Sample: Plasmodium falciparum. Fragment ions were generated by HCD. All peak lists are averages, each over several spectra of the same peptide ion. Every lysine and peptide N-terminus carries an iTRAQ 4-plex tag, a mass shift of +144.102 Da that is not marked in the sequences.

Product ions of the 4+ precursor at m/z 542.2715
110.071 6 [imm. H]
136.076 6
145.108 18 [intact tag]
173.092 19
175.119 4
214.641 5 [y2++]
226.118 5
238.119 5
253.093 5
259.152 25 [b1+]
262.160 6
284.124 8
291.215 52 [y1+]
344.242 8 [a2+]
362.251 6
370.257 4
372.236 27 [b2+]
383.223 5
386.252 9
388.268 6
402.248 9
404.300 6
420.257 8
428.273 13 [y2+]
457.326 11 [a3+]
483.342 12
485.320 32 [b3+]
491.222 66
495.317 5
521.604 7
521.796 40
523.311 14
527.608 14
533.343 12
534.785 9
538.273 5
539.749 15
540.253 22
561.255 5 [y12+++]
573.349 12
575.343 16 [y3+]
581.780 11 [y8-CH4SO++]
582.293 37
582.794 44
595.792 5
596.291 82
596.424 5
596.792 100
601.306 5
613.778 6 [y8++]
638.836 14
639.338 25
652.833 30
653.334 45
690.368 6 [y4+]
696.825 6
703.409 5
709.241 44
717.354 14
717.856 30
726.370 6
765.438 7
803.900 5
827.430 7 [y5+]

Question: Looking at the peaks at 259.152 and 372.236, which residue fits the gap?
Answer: The gap equals 113.084 and corresponds to leucine or isoleucine (L/I), which has a residue mass of 113.084.

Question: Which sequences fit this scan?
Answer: NIIPQTEM[Oxidation]HDHDFHK
Assignment confidence: 99%

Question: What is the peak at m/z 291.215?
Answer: The peak at m/z 291.215 is the ion y1+, which here means the last residue (K), charge 1+.